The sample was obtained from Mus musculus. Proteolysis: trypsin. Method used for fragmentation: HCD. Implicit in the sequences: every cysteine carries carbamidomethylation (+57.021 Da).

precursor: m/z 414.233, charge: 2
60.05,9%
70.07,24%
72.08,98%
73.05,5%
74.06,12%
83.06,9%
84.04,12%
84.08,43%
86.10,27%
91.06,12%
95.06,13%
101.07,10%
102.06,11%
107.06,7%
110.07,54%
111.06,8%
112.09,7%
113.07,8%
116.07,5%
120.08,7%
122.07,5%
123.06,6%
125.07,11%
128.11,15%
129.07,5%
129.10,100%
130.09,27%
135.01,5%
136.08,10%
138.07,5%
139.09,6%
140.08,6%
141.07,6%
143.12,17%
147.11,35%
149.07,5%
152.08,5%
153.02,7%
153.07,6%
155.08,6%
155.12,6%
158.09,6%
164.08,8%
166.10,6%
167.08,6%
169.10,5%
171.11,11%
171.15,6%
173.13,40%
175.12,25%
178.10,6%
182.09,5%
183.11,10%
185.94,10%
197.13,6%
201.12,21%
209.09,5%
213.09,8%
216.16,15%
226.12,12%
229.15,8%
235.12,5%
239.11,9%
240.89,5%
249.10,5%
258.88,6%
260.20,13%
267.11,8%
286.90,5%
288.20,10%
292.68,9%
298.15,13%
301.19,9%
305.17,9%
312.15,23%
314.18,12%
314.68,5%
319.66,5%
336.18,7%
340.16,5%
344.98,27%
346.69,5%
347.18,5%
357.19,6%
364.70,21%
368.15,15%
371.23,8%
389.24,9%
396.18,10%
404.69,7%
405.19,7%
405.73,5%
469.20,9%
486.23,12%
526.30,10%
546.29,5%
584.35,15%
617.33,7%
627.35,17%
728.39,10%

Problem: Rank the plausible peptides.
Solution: VTTHELK
Match confidence: 0.99

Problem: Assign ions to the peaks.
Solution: {"y1": 147.11, "y2": 260.20, "y3": 389.24, "y4": 526.30, "y5": 627.35, "y5++": 314.18, "y6": 728.39, "y6++": 364.70, "b2": 201.12, "y1-H2O": 129.10, "y1-NH3": 130.09, "y3-H2O": 371.23, "y5-H2O++": 305.17, "b2-H2O": 183.11, "a2": 173.13, "internal TTH": 340.16, "internal THE": 368.15, "internal TTHE": 469.20, "immonium V": 72.08, "immonium T": 74.06, "immonium E-H2O": 84.04, "immonium K-NH3": 84.08, "immonium L/I": 86.10, "immonium E": 102.06, "immonium H": 110.07}

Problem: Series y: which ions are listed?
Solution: y1, y2, y3, y4, y5 and y6.

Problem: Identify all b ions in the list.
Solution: b2.

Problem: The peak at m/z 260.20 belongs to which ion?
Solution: m/z 260.20 is labelled y2, which refers to the last 2 residues (LK), charge 1+.